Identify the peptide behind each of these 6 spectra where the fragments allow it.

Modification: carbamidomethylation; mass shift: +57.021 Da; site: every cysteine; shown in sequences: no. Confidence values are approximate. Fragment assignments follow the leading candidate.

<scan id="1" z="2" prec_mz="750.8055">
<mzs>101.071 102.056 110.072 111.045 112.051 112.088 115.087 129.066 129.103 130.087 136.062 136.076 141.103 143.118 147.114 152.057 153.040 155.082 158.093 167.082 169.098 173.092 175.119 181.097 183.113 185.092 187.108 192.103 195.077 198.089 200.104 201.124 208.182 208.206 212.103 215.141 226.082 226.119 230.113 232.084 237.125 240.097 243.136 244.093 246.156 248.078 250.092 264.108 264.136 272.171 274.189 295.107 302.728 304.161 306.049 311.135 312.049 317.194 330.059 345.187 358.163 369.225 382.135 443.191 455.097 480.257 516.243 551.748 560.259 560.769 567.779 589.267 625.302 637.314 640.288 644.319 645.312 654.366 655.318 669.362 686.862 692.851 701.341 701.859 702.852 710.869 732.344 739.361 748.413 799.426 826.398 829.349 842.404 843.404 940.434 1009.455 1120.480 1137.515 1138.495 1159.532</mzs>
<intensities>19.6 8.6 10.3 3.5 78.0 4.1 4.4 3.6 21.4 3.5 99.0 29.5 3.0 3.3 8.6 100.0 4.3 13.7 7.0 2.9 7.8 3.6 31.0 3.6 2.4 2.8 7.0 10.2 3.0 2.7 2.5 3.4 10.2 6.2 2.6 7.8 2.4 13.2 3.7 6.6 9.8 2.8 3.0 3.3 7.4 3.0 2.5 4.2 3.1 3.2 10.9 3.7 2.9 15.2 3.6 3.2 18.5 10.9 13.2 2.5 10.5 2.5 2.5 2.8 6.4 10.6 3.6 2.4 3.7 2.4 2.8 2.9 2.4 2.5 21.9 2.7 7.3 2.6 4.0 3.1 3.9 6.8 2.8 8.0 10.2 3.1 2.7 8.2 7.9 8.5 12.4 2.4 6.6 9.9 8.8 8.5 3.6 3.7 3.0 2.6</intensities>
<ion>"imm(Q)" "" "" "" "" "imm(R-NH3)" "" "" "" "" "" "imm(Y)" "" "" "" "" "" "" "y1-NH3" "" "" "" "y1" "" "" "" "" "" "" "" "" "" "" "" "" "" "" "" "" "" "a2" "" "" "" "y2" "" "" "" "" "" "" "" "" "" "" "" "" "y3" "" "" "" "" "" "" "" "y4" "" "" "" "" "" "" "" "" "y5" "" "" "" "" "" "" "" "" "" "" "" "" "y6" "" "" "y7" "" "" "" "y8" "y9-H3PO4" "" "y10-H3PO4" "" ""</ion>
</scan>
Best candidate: YTQS(+79.97)NSVCYAAR at M+1 [low, 55%] / YT(+79.97)QSNSVCYAAR at M+1 [low, 40%]
Same sequence; the site is what is uncertain.
Observed mass: 1499.596 Da (M+1 peak)

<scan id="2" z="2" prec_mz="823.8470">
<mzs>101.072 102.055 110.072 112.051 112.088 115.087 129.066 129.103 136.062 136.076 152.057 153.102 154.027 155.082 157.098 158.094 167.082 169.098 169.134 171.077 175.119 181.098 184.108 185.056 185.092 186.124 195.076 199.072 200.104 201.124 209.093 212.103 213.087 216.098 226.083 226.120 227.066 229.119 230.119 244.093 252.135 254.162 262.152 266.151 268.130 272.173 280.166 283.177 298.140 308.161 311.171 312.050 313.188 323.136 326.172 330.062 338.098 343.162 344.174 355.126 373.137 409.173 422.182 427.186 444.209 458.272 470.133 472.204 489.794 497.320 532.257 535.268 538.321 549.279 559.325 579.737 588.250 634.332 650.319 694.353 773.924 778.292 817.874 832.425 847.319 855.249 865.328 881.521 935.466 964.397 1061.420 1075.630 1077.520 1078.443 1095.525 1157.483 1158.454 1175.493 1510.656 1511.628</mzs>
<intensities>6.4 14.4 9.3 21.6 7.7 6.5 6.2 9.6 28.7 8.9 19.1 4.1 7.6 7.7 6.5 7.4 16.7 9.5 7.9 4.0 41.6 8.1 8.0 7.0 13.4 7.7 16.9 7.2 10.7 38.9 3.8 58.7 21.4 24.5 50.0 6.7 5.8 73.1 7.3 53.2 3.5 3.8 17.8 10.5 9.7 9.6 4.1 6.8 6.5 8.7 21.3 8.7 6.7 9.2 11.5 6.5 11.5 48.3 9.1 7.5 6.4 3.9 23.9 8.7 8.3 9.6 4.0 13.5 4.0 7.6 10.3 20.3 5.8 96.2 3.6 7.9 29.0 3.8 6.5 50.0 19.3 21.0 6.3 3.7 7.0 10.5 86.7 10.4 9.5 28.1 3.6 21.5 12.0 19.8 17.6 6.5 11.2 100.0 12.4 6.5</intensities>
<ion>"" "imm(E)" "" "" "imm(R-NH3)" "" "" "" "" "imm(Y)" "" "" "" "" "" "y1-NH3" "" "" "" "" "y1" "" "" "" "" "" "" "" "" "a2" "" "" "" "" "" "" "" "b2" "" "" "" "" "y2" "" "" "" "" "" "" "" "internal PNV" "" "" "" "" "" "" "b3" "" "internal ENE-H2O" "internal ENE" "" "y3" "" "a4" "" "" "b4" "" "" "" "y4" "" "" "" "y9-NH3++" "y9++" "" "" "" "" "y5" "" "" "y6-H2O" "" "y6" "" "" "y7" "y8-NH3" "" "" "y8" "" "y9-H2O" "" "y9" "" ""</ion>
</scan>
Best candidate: VENEPNVSY(+79.97)ICSR [high, 99%]
Mass error: -0.8 ppm
Matched intensity: 41%
Observed mass: 1645.679 Da
Order not fixed by the main ion series: V1-E2

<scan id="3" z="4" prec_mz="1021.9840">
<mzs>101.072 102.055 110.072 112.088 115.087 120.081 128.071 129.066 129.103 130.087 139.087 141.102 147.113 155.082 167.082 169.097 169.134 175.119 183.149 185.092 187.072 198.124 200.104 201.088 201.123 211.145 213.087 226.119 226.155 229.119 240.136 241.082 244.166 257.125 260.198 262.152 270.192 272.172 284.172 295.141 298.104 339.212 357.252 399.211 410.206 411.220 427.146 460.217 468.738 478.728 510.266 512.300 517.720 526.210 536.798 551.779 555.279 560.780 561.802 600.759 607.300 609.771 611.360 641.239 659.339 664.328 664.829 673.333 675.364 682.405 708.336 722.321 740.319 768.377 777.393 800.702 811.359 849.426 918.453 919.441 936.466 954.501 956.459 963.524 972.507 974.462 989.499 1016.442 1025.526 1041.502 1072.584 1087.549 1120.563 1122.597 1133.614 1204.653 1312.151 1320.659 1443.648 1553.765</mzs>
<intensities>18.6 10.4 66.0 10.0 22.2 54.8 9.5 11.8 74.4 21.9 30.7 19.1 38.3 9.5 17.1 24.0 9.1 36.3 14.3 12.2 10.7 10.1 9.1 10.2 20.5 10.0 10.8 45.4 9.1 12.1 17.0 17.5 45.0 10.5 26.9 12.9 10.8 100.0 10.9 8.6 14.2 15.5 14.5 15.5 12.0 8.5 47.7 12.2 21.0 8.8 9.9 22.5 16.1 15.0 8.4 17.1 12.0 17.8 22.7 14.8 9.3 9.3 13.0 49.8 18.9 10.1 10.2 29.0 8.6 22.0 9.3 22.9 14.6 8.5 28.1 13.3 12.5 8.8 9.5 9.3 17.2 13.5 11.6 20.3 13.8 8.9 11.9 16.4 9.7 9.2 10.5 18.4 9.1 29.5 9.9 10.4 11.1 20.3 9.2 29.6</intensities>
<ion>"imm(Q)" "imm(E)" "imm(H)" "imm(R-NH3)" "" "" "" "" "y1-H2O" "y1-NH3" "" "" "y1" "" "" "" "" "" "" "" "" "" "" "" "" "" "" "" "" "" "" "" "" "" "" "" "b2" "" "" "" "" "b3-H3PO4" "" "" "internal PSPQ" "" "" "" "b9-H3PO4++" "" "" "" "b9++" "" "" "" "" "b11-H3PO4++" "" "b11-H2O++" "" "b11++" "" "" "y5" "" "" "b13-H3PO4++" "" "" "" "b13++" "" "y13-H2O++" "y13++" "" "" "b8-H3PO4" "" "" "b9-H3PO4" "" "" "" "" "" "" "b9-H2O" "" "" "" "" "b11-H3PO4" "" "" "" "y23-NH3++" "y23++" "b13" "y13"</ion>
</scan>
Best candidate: RLS(+79.97)SAQSHSPSPQPPPSVEEHTLPGIDQQQQQQQQK at M+2 [very low, 30%] / RLSSAQSHS(+79.97)PSPQPPPSVEEHTLPGIDQQQQQQQQK at M+2 [very low, 20%] / RLSSAQS(+79.97)HSPSPQPPPSVEEHTLPGIDQQQQQQQQK at M+2 [very low, 20%] / RLSS(+79.97)AQSHSPSPQPPPSVEEHTLPGIDQQQQQQQQK at M+2 [very low, 15%]
Same sequence; the site is what is uncertain.
Observed mass: 4083.907 Da (M+2 peak)

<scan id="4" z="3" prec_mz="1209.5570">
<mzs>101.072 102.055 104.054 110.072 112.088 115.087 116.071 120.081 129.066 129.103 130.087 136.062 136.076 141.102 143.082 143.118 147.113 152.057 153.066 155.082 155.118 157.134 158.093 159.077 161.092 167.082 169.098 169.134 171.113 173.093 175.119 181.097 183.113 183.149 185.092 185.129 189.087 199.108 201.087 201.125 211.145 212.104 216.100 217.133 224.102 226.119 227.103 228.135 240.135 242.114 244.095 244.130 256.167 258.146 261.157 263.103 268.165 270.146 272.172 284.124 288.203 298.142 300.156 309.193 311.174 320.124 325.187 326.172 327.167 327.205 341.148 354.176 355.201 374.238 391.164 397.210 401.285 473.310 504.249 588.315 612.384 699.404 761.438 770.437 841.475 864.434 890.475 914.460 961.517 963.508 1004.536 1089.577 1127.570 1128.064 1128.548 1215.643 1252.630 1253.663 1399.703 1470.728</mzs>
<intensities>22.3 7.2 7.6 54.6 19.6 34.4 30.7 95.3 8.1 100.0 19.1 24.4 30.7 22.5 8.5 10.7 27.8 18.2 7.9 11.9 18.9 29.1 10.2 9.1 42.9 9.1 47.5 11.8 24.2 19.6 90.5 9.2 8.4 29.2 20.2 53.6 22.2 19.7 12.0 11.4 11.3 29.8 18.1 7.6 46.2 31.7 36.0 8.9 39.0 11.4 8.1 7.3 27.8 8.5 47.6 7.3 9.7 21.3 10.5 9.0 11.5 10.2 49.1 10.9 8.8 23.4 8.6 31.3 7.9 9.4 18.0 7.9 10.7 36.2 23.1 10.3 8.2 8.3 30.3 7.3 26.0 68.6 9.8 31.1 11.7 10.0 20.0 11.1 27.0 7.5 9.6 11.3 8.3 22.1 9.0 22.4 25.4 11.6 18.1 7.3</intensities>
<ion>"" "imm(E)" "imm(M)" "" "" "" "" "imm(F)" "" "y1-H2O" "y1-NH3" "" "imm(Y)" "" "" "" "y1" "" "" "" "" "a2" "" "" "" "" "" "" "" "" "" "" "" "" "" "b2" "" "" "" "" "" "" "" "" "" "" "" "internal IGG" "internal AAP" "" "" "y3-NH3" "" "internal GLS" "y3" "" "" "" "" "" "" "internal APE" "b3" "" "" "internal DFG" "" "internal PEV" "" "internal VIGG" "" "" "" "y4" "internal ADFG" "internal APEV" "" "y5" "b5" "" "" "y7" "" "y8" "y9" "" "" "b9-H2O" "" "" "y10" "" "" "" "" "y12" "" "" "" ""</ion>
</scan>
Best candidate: IADFGLSN(+0.98)IMTDGNFLKTSCGS(+79.97)PNYAAPEVIGGK at M+1 [low, 40%] / IADFGLSNIMTDGN(+0.98)FLKTSCGS(+79.97)PNYAAPEVIGGK at M+1 [very low, 35%] / IADFGLSNIMTDGNFLKTSCGS(+79.97)PNYAAPEVIGGK at M+2 [very low, 5%] / other [very low, 20%]
The 1 Da shift has two readings: isotope or deamidation.
Observed mass: 3625.649 Da (M+1 peak)

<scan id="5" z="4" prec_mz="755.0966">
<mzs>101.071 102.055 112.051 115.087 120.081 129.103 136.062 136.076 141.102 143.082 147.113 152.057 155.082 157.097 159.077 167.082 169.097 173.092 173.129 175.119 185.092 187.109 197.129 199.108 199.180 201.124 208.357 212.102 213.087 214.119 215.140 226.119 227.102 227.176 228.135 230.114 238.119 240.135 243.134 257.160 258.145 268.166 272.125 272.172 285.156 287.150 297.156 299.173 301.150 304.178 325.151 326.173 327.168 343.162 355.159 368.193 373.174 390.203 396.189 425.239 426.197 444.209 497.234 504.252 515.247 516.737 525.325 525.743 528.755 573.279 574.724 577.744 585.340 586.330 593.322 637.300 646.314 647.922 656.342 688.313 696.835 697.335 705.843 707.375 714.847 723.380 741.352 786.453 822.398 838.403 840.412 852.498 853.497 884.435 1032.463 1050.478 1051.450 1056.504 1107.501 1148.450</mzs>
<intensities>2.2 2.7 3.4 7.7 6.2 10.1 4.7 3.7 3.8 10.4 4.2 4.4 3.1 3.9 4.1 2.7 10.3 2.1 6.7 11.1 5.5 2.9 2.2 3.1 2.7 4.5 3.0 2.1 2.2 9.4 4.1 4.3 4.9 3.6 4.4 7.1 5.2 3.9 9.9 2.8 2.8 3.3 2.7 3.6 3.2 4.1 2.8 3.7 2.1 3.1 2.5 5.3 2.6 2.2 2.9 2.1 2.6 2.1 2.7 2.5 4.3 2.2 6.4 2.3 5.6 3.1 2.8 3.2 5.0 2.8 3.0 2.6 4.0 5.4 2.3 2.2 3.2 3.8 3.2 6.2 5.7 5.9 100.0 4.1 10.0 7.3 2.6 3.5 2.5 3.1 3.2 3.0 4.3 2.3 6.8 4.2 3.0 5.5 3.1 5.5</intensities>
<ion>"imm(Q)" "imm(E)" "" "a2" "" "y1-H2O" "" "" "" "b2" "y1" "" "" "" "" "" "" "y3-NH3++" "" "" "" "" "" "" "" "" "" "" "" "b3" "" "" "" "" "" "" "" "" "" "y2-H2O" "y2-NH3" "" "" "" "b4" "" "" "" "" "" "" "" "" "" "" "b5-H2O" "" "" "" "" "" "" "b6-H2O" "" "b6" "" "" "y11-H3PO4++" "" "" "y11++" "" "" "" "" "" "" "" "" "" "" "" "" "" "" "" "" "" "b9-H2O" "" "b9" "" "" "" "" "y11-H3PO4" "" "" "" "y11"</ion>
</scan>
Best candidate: AAAATEPEVVSTGVDAVSAAAPSSSSSS(+79.97)SSQK at M+1 [very low, 15%] / AAAATEPEVVSTGVDAVSAAAPSSSSS(+79.97)SSSQK at M+1 [very low, 15%] / AAAATEPEVVSTGVDAVSAAAPSSSSSSS(+79.97)SQK at M+1 [very low, 10%] / AAAATEPEVVSTGVDAVSAAAPSSSS(+79.97)SSSSQK at M+1 [very low, 10%] / other [low, 50%]
Same sequence; the site is what is uncertain.
Observed mass: 3016.357 Da (M+1 peak)

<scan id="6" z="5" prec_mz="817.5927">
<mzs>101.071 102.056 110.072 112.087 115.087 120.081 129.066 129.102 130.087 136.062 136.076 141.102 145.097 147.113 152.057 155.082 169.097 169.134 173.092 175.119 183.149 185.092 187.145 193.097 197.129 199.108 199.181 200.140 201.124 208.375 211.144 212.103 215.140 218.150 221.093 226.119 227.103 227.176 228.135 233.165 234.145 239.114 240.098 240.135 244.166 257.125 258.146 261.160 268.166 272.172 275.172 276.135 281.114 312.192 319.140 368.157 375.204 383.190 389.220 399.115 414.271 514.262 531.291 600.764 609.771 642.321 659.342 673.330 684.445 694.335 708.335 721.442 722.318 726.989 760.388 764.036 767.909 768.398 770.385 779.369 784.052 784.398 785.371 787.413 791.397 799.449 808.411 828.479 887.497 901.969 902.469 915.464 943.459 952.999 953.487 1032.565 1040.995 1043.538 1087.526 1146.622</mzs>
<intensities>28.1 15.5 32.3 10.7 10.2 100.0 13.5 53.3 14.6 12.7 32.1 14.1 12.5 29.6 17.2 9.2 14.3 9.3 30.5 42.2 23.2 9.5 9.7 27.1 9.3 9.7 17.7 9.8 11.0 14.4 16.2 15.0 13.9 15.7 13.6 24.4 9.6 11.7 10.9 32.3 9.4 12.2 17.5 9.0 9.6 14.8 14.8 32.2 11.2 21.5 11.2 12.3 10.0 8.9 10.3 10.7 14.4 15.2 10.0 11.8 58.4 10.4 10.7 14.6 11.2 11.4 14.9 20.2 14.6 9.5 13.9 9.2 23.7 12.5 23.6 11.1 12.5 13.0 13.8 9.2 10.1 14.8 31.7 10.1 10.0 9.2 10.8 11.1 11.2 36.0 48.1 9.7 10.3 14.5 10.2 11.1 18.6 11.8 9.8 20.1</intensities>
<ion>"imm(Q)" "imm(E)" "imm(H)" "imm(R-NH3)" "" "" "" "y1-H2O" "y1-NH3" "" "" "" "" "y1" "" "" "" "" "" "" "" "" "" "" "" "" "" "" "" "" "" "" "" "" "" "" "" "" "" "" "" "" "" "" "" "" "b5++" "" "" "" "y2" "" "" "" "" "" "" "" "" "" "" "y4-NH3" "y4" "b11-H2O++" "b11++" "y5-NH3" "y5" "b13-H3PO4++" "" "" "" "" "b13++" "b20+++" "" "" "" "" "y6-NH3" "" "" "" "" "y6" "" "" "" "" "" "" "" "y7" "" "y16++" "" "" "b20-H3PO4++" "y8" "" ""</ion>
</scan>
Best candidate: RLSSAQSHS(+79.97)PSPQPPPSVEEHTLPGIDQQQQQQQQK at M+1 [very low, 30%] / RLSS(+79.97)AQSHSPSPQPPPSVEEHTLPGIDQQQQQQQQK at M+1 [very low, 25%] / RLS(+79.97)SAQSHSPSPQPPPSVEEHTLPGIDQQQQQQQQK at M+1 [very low, 25%] / other [very low, 20%]
Same sequence; the site is what is uncertain.
Observed mass: 4082.927 Da (M+1 peak)

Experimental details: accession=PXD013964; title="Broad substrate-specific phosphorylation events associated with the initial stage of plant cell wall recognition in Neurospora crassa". Source species: Neurospora crassa. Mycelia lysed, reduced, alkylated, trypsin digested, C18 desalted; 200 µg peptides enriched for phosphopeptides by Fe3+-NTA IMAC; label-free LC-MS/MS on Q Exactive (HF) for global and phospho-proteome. Peptides were produced with trypsin as the protease.